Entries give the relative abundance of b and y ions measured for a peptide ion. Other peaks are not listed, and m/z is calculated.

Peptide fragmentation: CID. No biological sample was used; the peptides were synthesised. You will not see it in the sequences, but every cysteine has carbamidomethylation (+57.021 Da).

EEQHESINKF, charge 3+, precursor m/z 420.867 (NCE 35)
166.086, 100 "y1"
204.616, 33 "y3++"
261.158, 133 "y4++"
294.181, 33 "y2"
304.674, 67 "y5++"
369.195, 300 "y6++"
370.646, 67 "b6++"
408.224, 999 "y3"
437.725, 766 "y7++"
501.754, 366 "y8++"
521.308, 500 "y4"
548.257, 67 "b9++"
608.340, 67 "y5"

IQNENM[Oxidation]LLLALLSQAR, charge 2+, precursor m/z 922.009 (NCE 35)
356.193, 50 "b3"
374.215, 130 "y3"
436.272, 10 "y8++"
461.247, 729 "y4"
485.235, 80 "b4"
492.814, 10 "y9++"
549.356, 10 "y10++"
574.331, 669 "y5"
599.278, 50 "b5"
622.873, 40 "y11++"
679.895, 40 "y12++"
687.415, 759 "y6"
744.416, 50 "y13++"
746.314, 100 "b6"
758.452, 999 "y7"
801.438, 240 "y14++"
859.398, 130 "b7"
865.467, 270 "y15++"
871.536, 829 "y8"
972.482, 260 "b8"
984.620, 370 "y9"
1085.566, 220 "b9"
1097.704, 210 "y10"
1156.603, 260 "b10"
1244.740, 100 "y11"
1269.687, 210 "b11"
1358.782, 170 "y12"
1382.771, 170 "b12"
1469.803, 40 "b13"
1487.825, 90 "y13"
1597.862, 20 "b14"
1601.868, 170 "y14"
1668.899, 40 "b15"

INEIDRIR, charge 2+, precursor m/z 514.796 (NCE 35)
175.119, 220 "y1"
228.134, 230 "b2"
280.169, 30 "y4++"
288.203, 190 "y2"
336.711, 300 "y5++"
357.177, 290 "b3"
401.233, 130 "y6++"
427.740, 260 "b7++"
444.304, 999 "y3"
458.254, 400 "y7++"
470.261, 549 "b4"
559.331, 60 "y4"
585.288, 190 "b5"
672.415, 40 "y5"
741.389, 170 "b6"
801.458, 90 "y6"
854.473, 300 "b7"

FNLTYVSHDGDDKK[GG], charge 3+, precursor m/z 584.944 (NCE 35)
252.642, 10 "y3++"
261.156, 40 "y1"
262.119, 320 "b2"
375.203, 90 "b3"
389.251, 180 "y2"
464.710, 30 "y7++"
476.250, 40 "b4"
481.740, 20 "b8++"
504.278, 70 "y3"
508.226, 130 "y8++"
539.254, 20 "b9++"
557.760, 220 "y9++"
567.764, 100 "b10++"
619.305, 30 "y4"
625.278, 70 "b11++"
639.314, 749 "b5"
676.326, 30 "y5"
682.791, 90 "b12++"
689.815, 999 "y11++"
738.382, 30 "b6"
746.357, 859 "y12++"
746.839, 649 "b13++"
791.353, 30 "y6"
803.379, 140 "y13++"

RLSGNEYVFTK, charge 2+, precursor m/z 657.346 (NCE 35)
248.160, 190 "y2"
395.229, 380 "y3"
410.701, 40 "b7++"
460.235, 50 "b8++"
494.297, 100 "y4"
528.289, 100 "b5"
533.769, 20 "b9++"
584.293, 80 "b10++"
820.395, 370 "b7"
919.463, 999 "b8"
1044.500, 30 "y9"
1066.532, 629 "b9"
1157.584, 30 "y10"
1167.579, 280 "b10"

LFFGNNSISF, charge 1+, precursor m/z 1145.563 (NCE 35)
453.234, 14 "y4"
465.250, 29 "b4"
567.277, 14 "y5"
579.293, 87 "b5"
681.320, 43 "y6"
693.336, 145 "b6"
738.342, 101 "y7"
780.367, 203 "b7"
885.410, 724 "y8"
893.452, 579 "b8"
980.484, 999 "b9"
1032.479, 72 "y9"

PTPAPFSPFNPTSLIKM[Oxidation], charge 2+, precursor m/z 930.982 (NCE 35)
294.148, 40 "y2"
367.198, 60 "b4"
407.232, 20 "y3"
520.316, 10 "y4"
607.348, 30 "y5"
611.319, 20 "b6"
625.826, 20 "y11++"
698.351, 70 "b7"
699.360, 10 "y12++"
747.887, 420 "y13++"
783.405, 20 "y14++"
805.449, 110 "y7"
831.932, 999 "y15++"
882.455, 60 "y16++"
919.492, 20 "y8"
1056.515, 60 "b10"
1163.613, 190 "y10"
1250.645, 100 "y11"
1254.615, 10 "b12"
1341.647, 10 "b13"
1397.713, 10 "y12"
1454.731, 20 "b14"
1494.766, 260 "y13"
1565.803, 10 "y14"
1567.816, 90 "b15"
1662.856, 20 "y15"

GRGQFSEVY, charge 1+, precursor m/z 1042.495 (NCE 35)
399.210, 40 "b4"
546.278, 40 "b5"
633.310, 60 "b6"
762.353, 999 "b7"
772.351, 10 "y6"
861.421, 460 "b8"
985.474, 20 "y8"